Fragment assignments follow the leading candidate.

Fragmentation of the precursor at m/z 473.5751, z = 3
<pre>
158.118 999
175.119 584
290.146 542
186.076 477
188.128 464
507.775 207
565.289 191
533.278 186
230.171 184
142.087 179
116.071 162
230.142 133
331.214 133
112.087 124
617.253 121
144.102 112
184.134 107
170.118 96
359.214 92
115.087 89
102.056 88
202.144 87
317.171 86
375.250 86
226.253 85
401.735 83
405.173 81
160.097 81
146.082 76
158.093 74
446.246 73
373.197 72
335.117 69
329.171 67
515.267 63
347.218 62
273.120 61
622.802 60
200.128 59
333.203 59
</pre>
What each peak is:
y1: 175.12
y2: 290.15
y3: 405.17
y5: 617.25
b1: 359.21
b2: 446.25
b3: 533.28
b5²⁺: 401.74
b7²⁺: 507.78
b8²⁺: 565.29
b9²⁺: 622.80
y1-NH3: 158.09
y2-NH3: 273.12
b3-H2O: 515.27
a1: 331.21
immonium E: 102.06
immonium R-NH3: 112.09
cleaved tag: 230.17
Ranked matches:
  [+229.1629]-ESSLRPDDDR | 99%
Mods: a TMT 6/10/11-plex tag on the N-terminus
Monoisotopic mass: 1417.7000 Da
Mass error: +2.4 ppm
Explained intensity: 44%
Species: Mus musculus

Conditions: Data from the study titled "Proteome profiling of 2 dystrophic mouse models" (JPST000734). Material from Mus musculus was analysed. Sample details: strain: C57BL/6 background; material: tibialis anterior muscle; health: mixed: healthy and Duchenne muscular dystrophy models; multiplexed genotypes: wild type, mdx, mdx52 (3 mice each); fraction: IEF fraction 27. The peptides come from proteins digested with trypsin. Instrument and fragmentation method: Q Exactive, HCD.